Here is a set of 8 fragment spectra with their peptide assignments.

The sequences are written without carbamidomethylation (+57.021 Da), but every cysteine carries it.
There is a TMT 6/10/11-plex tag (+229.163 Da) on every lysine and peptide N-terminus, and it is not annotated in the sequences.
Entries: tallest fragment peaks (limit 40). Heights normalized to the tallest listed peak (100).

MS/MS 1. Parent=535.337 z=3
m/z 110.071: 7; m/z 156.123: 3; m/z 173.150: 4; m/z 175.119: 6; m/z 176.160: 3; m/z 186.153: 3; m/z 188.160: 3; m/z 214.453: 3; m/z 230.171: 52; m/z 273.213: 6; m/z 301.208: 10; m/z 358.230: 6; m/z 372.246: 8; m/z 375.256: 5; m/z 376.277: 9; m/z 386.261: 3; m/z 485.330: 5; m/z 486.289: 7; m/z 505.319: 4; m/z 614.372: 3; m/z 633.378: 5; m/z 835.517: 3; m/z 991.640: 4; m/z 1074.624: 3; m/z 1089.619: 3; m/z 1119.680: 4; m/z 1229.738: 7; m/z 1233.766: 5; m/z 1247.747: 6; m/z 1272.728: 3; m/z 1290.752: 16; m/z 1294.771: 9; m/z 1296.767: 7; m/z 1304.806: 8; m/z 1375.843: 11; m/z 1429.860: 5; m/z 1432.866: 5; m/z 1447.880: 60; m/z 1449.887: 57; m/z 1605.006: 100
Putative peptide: AALEKQEK
Estimated confidence: high, 90%
Chemical formula: C63[13C]12H129N14[15N]3O20
Protein: Charged multivesicular body protein 2b (CHMP2B, Q9UQN3)
Ions assigned:
m/z 230.171: cleaved tag
m/z 301.208: b1
m/z 376.277: y1
m/z 372.246: b2
m/z 273.213: a1
m/z 633.378: y3
m/z 485.330: b3
m/z 505.319: y2
m/z 1119.680: y5
m/z 614.372: b4

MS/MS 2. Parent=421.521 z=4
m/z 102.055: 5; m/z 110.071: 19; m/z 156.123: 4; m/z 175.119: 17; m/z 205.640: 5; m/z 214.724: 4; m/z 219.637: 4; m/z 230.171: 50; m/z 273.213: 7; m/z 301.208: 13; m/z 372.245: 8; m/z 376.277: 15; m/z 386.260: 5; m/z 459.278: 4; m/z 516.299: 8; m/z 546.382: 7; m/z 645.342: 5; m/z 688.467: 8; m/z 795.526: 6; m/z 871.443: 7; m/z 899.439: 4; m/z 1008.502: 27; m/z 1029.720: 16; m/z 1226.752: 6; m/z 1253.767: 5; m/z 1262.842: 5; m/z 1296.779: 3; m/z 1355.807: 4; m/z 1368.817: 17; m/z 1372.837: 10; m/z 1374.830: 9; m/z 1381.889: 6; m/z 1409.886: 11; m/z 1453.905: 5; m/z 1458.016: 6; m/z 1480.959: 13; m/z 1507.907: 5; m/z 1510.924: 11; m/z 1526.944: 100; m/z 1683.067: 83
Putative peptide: AHKAEGKVR
Estimated confidence: very high, 99%
Chemical formula: C66[13C]12H134N19[15N]3O18
Protein: Peroxiredoxin-5, mitochondrial (PRDX5, P30044)
Ions assigned:
m/z 1683.067: p
m/z 230.171: cleaved tag
m/z 110.071: imm H
m/z 175.119: y1
m/z 301.208: b1
m/z 1409.886: b7
m/z 688.467: y4
m/z 273.213: a1
m/z 1381.889: a7
m/z 795.526: b3
m/z 102.055: imm E
m/z 219.637: b2^2

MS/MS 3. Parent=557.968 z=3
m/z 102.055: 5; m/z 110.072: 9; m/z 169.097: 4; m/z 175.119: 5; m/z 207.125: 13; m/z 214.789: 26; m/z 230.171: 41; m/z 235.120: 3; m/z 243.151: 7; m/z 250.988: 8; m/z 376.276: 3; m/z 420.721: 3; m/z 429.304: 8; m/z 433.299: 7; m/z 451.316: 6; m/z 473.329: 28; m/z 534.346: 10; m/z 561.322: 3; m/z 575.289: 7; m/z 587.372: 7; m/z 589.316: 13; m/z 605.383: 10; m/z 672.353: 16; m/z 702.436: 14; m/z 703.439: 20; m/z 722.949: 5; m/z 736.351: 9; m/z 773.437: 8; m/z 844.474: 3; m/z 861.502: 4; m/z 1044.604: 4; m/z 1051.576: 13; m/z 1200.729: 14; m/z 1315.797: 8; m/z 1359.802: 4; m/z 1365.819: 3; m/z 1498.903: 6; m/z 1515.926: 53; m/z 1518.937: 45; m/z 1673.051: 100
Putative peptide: TGNSM(+15.99)PHPATGK
Estimated confidence: high, 90%
Chemical formula: C65[13C]8H120N18[15N]2O22S
Protein: Treacle protein (TCOF1, Q13428)
Ions assigned:
m/z 230.171: cleaved tag
m/z 672.353: b5-64
m/z 702.436: y5
m/z 589.316: b4
m/z 605.383: y4
m/z 534.346: y3
m/z 736.351: b5
m/z 110.072: imm H
m/z 433.299: y2
m/z 587.372: y4-18
m/z 376.276: y1
m/z 561.322: a4

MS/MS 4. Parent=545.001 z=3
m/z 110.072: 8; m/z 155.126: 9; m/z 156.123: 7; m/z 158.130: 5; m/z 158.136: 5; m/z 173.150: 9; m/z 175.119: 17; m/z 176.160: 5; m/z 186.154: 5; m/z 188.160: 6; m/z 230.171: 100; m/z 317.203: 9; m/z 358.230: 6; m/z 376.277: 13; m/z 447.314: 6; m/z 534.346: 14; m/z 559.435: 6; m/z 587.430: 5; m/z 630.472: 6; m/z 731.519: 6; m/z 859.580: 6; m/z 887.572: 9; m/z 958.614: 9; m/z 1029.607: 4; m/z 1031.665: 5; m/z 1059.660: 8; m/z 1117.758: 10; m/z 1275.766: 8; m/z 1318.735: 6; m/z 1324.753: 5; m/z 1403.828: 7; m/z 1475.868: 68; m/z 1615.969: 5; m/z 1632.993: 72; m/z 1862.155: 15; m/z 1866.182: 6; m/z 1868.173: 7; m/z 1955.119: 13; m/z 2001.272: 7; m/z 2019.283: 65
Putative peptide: QAEKNVEK
Estimated confidence: high, 90%
Chemical formula: C63[13C]12H128N15[15N]3O21
Protein: Large ribosomal subunit protein uL13 (RPL13A, P40429)
Ions assigned:
m/z 230.171: cleaved tag
m/z 1632.993: p
m/z 376.277: y1
m/z 1275.766: y7
m/z 358.230: b1
m/z 1029.607: b5

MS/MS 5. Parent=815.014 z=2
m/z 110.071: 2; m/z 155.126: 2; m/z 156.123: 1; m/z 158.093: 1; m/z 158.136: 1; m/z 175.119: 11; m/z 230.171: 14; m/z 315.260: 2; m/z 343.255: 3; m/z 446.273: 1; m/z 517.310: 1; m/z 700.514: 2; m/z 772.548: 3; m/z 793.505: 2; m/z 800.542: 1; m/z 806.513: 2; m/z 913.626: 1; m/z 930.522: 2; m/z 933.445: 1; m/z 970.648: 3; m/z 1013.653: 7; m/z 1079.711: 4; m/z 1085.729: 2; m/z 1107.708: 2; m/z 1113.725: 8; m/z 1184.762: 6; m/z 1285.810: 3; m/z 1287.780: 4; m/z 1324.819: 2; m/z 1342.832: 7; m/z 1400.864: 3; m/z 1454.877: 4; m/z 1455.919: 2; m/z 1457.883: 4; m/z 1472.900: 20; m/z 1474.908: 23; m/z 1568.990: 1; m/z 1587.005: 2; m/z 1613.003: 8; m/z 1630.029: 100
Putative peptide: LKANQVATGIR
Estimated confidence: high, 90%
Chemical formula: C66[13C]8H131N19[15N]2O19
Protein: Scinderin (SCIN, Q9Y6U3)
Ions assigned:
m/z 230.171: cleaved tag
m/z 175.119: y1
m/z 1013.653: b5
m/z 343.255: b1
m/z 700.514: b2
m/z 315.260: a1
m/z 158.093: y1-17
m/z 517.310: y5
m/z 446.273: y4

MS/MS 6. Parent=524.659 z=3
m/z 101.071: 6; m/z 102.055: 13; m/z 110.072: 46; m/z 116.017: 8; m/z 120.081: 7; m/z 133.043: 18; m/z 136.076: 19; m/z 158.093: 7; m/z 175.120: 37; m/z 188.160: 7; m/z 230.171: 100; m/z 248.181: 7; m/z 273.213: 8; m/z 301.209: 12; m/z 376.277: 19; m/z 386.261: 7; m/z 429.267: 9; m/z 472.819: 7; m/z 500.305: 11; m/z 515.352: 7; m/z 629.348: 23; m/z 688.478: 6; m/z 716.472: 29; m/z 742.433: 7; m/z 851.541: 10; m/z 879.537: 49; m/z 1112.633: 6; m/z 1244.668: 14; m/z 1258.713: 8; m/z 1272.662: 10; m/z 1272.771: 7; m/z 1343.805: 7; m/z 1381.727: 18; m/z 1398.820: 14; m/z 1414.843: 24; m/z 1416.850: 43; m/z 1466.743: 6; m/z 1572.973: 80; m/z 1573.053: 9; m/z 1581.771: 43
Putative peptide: AQAELNALKR
Estimated confidence: very high, 99%
Chemical formula: C63[13C]8H124N18[15N]2O19
Protein: Tumor susceptibility gene 101 protein (TSG101, Q99816)
Ions assigned:
m/z 230.171: cleaved tag
m/z 175.120: y1
m/z 629.348: b4
m/z 102.055: imm E
m/z 301.209: b1
m/z 500.305: b3
m/z 429.267: b2
m/z 273.213: a1
m/z 742.433: b5
m/z 158.093: y1-17
m/z 515.352: y2-17
m/z 101.071: imm Q

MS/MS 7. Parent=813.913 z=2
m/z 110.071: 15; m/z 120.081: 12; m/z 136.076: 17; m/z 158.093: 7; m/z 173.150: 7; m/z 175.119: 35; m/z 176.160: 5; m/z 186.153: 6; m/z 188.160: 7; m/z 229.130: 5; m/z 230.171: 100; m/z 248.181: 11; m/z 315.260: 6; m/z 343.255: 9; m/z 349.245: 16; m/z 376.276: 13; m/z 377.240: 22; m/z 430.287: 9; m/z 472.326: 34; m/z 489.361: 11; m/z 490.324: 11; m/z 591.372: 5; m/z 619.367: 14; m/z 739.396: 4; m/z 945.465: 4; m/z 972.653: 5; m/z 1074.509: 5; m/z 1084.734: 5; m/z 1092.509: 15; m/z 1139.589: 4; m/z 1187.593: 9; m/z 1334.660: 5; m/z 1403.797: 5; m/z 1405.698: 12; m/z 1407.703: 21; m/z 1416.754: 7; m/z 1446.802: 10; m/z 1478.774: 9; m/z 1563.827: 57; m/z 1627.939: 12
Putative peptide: FLEM(+15.99)CNDLLAR
Estimated confidence: very high, 99%
Chemical formula: C67[13C]4H116N17[15N]O21S2
Protein: Heat shock 70 kDa protein 4 (HSPA4, P34932)
Ions assigned:
m/z 230.171: cleaved tag
m/z 175.119: y1
m/z 472.326: y4
m/z 377.240: b1
m/z 349.245: a1
m/z 619.367: b3
m/z 120.081: imm F
m/z 490.324: b2
m/z 158.093: y1-17
m/z 229.130: y2-17
m/z 591.372: a3

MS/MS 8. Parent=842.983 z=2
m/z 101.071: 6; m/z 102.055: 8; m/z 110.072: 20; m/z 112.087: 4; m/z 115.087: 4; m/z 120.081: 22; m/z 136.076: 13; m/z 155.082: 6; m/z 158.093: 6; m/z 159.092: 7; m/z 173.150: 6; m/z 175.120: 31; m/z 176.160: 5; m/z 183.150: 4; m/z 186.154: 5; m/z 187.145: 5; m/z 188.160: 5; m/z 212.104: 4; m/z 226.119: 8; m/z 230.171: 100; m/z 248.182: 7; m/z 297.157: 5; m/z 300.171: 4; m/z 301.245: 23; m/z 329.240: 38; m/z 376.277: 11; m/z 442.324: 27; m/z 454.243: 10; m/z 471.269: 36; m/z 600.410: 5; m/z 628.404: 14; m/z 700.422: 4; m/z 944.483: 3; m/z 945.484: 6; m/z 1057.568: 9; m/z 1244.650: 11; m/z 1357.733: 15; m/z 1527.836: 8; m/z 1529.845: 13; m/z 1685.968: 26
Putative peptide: VLWLSGLSEPGAAR
Estimated confidence: high, 90%
Chemical formula: C74[13C]4H126N19[15N]O21
Protein: Cytosolic iron-sulfur assembly component 2A (CIAO2A, Q9H5X1)
Ions assigned:
m/z 230.171: cleaved tag
m/z 329.240: b1
m/z 471.269: y5
m/z 175.120: y1
m/z 442.324: b2
m/z 301.245: a1
m/z 628.404: b3
m/z 454.243: y5-17
m/z 1057.568: y11
m/z 226.119: internal PGA
m/z 102.055: imm E
m/z 159.092: imm W
m/z 158.093: y1-17
m/z 297.157: internal PGAA
m/z 600.410: a3
m/z 112.087: imm R-17
m/z 300.171: y3-17
m/z 944.483: y10

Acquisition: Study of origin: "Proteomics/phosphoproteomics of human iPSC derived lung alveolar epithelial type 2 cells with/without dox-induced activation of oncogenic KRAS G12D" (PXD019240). Derived from Homo sapiens. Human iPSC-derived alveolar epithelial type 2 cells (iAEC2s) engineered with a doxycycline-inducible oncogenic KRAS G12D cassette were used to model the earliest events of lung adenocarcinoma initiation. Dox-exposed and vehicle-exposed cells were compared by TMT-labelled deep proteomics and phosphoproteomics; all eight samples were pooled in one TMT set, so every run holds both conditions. Protease for the digest: trypsin. For these measurements the instrument was Q Exactive HF-X. Fragment peaks have been charge-reduced to 1+ wherever their charge could be determined.